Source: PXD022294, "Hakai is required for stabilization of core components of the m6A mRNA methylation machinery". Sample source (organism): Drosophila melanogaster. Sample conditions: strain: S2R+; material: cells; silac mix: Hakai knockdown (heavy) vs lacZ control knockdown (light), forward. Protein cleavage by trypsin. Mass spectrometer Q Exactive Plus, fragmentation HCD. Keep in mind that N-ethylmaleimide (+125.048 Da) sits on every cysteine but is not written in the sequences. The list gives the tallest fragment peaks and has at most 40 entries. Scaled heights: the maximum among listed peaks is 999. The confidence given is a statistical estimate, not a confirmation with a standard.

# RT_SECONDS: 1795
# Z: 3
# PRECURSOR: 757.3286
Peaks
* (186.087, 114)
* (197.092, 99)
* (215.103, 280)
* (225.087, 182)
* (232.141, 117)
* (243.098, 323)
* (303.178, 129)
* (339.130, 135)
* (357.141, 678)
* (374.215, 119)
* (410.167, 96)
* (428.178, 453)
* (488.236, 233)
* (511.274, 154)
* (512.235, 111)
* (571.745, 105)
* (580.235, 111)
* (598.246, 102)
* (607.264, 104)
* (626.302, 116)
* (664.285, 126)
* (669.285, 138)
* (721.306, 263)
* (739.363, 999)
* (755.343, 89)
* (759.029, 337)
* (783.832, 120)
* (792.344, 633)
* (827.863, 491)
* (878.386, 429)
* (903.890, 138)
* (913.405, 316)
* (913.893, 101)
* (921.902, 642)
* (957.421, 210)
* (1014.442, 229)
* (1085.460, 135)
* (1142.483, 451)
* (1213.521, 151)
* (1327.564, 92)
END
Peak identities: 186.09 [internal-NA], 215.10 [a2], 225.09 [b2-H2O], 232.14 [y2], 243.10 [b2], 303.18 [y3], 339.13 [b3-H2O], 357.14 [b3], 374.22 [y4], 410.17 [b4-H2O], 428.18 [b4], 511.27 [y5], 571.75 [y12(2+)], 598.25 [b6-H2O], 607.26 [y13(2+)], 626.30 [y6], 664.29 [y14(2+)], 669.29 [b7-H2O], 721.31 [y15(2+)], 755.34 [y7], 783.83 [y17-NH3(2+)], 792.34 [y17(2+)], 827.86 [y18(2+)], 878.39 [y19(2+)], 913.41 [y9], 921.90 [y20(2+)], 957.42 [y21(2+)], 1014.44 [y22(2+)], 1085.46 [y11], 1142.48 [y12], 1213.52 [y13], 1327.56 [y14]
Putative peptide: [+42.0106]-AENASTAAANNAGGDSAEDHAAGR, fairly confident
Mods: acetylation on the N-terminus
Calculated monoisotopic mass: 2268.9592 Da
Error: +2.1 ppm
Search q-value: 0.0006
Source protein: Aspartate--tRNA ligase, cytoplasmic (AspRS, Q7K0E6)
Position in protein: 33-56
Species: Drosophila melanogaster
Measured neutral mass: 2268.964 Da
Stretches of unproven order: A1-E2, G14-D15, S16-A17, G23-R24